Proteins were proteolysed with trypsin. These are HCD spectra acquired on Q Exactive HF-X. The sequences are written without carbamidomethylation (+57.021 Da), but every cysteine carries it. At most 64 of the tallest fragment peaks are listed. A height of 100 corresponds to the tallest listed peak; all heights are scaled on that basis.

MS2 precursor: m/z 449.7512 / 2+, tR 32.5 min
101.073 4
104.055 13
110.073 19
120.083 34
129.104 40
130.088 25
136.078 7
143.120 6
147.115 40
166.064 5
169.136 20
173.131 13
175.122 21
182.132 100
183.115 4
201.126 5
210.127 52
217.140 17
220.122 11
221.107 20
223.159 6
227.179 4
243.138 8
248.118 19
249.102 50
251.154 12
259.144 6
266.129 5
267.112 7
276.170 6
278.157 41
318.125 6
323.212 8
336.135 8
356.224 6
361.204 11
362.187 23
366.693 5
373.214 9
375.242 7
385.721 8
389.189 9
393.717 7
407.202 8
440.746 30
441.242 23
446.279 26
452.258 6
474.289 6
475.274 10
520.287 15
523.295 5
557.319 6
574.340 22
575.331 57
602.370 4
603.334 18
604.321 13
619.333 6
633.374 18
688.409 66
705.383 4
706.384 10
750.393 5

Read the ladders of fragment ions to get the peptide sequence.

From precursor m/z 449.7512 and charge 2+, the neutral mass comes to 897.488 Da.

Stepping through the y ions from the C-terminus, beginning from water plus a proton (19.018):
y1 147.115: +128.097 = K
y2 278.157: +131.042 = M
y3 407.202: +129.045 = E
y4 520.287: +113.085 = L/I
y5 633.374: +113.087 = L/I
The gap from the last y ion to the whole peptide (MH+) is 265.12, which corresponds to maybe H + Q; order not shown

The steps fix <gap 265.12>LLEMK, where a mass stands for residues that they leave open. Mass does not tell L from I, so L stands for either.

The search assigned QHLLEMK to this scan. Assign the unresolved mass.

265.12: QH, 265.117 by calculation
Its calculated mass is 897.474 Da, and the precursor gives 897.488.

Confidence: 0.99
Peak assignments: y1 147.12; y2 278.16; y3 407.20; y4 520.29; y5 633.37; y6++ 385.72; b2 266.13; y1-H2O 129.10; y1-NH3 130.09; y3-H2O 389.19; b2-H2O 248.12; b2-NH3 249.10; b3-H2O 361.20; b3-NH3 362.19; b4-H2O 474.29; b4-NH3 475.27; b5-H2O 603.33; b5-NH3 604.32; a1 101.07; precursor-H2O++ 440.75; precursor-NH3++ 441.24; int. LLE 356.22; immonium M 104.06; immonium H 110.07